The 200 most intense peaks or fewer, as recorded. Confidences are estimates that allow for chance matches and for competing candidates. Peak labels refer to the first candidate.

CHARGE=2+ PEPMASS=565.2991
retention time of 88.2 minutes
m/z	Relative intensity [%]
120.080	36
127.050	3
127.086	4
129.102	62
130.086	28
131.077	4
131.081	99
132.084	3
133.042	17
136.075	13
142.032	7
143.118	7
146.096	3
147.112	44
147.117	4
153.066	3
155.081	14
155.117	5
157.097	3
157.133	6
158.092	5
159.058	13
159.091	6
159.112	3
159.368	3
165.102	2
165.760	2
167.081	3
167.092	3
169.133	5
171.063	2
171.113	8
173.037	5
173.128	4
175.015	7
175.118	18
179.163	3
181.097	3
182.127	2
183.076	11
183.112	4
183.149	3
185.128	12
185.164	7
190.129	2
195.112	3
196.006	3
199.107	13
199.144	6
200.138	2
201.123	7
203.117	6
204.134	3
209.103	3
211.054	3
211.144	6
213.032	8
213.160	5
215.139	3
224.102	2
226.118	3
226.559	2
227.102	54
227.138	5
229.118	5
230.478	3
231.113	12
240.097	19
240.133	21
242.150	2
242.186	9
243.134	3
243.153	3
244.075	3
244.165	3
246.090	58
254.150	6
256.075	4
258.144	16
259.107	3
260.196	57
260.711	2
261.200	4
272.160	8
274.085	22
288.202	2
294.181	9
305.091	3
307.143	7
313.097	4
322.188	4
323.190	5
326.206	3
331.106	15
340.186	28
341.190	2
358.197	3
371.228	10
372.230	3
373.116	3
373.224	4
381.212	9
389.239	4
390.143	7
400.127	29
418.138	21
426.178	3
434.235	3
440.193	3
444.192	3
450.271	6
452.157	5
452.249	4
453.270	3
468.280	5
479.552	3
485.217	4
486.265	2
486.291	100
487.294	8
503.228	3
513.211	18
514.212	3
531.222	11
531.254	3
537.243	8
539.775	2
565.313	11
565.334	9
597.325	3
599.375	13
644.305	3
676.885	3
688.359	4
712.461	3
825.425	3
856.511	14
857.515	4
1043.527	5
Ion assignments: 147.112 [y1], 260.196 [y2], 389.239 [y3], 486.291 [y4], 599.375 [y5], 712.461 [y6], 856.511 [y8], 274.085 [b2], 331.106 [b3], 418.138 [b4], 531.222 [b5], 644.305 [b6], 129.102 [y1-H2O], 130.086 [y1-NH3], 242.186 [y2-H2O], 371.228 [y3-H2O], 468.280 [y4-H2O], 256.075 [b2-H2O], 313.097 [b3-H2O], 400.127 [b4-H2O], 513.211 [b5-H2O], 246.090 [a2], 390.143 [a4], 503.228 [a5], 240.133 [internal GSL-H2O], 258.144 [internal GSL], 305.091 [internal C(+57.02)GS], 340.186 [internal LPE], 453.270 [internal LLPE], 133.042 [imm(C(cam))], 261.200 [y2 iso1], 341.190 [internal LPE iso1], 372.230 [y3-H2O iso1], 487.294 [y4 iso1], 514.212 [b5-H2O iso1], 857.515 [y8 iso1]
Proposed sequence: (+26.02)-SC(+57.02)GSLLPELK [good, 90%]
Mods: an acetaldehyde adduct on the N-terminus and carbamidomethylation on C2
Calculated mass: 1128.5849 Da
Precursor error: -1.1 ppm
Intensity explained: 49%
Bonds covered: 8 of 9
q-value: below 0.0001
Protein match: Leucine-rich PPR motif-containing protein, mitochondrial (LRPPRC, P42704)
Protein positions: 129-138
Measured neutral mass: 1128.584 Da

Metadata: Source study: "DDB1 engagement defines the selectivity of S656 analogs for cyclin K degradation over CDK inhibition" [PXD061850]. Source organism: Homo sapiens. Experimental condition: strain: OCI-AML5; material: cells. Digestion: trypsin. Measured on Q Exactive HF (HCD).